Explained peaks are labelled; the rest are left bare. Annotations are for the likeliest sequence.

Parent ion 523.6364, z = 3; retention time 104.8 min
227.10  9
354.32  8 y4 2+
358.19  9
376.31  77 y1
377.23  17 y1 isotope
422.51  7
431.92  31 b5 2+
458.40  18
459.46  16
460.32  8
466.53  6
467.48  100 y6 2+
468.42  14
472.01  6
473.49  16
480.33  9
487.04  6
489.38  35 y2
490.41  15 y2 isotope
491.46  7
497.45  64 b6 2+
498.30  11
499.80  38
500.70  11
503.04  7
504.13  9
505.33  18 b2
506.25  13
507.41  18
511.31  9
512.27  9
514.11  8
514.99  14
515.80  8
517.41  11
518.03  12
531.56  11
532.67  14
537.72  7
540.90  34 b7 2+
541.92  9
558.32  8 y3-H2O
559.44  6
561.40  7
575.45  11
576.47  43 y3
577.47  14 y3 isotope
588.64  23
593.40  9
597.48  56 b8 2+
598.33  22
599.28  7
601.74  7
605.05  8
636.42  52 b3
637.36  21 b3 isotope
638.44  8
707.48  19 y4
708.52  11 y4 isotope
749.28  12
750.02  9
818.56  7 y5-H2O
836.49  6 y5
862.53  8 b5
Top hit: FK(+229.16)MPEMSIK(+229.16)
Reliability: confident, 98%
Theoretical neutral mass: 1567.8872 Da; Error: +0.1 ppm; Backbone bonds with an ion: 7 of 8; Protein's organism: Homo sapiens; Neutral mass: 1567.887 Da

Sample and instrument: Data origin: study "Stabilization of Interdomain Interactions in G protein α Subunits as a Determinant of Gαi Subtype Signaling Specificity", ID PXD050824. This sample is of Homo sapiens origin. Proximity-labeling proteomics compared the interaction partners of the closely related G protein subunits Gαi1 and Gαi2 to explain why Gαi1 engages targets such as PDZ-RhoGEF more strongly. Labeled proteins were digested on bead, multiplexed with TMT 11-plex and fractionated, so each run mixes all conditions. The enzyme used for digestion was trypsin. The mass spectrometer used was Orbitrap Fusion, with CID as the fragmentation method. Fragments were measured at unit resolution, so match them within 0.5 m/z.